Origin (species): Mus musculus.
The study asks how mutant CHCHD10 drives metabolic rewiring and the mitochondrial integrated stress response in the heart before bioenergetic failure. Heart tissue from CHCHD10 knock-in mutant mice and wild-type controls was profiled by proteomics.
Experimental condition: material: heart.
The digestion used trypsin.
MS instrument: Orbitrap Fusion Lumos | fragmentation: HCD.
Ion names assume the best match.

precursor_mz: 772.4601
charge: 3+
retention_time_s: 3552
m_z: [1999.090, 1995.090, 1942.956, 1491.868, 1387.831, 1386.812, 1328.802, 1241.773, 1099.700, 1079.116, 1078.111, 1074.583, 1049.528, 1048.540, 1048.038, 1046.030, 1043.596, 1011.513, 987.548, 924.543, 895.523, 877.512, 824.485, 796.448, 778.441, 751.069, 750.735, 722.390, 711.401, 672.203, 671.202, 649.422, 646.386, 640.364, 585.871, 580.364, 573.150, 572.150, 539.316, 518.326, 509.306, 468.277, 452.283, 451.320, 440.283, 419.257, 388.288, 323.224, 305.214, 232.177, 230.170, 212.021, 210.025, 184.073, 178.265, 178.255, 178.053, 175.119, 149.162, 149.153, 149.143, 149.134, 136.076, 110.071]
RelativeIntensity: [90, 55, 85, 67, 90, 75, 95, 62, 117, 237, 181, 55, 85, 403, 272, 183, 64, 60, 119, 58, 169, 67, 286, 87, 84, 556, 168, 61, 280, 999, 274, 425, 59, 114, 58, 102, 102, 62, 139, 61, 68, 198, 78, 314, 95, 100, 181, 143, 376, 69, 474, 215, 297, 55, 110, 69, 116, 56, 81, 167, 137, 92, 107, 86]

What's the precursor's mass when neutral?
Taking the proton mass 1.00728 off the m/z and then multiplying by 3 gives 2314.358 Da.

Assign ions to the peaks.
- y1 +K(+304.21), 451.320
- y2 +E, 580.364
- y4 +SK(+304.21), 1099.700
- y5++ +A, 585.871
- y6 +A, 1241.773
- y7 +S, 1328.802
- y8 +Y, 1491.868
- y12++, 924.543
- b1 +(+304.21)-Y, 468.277
- b2 +A, 539.316
- b3 +T, 640.364
- b4 +A, 711.401
- b5 +L, 824.485
- b6 +Y, 987.548
- b7 +S, 1074.583
- a1, 440.283
- imm Y, 136.076
- whole tag, 305.214

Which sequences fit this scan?
* (+304.21)-YATALYSAASK(+304.21)EK(+304.21) [0.90]

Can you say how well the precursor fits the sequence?
Error in ppm: +9.9 (calculated m/z 772.4524).

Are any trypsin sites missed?
1 missed: after K11.

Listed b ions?
b1, b2, b3, b4, b5, b6 and b7.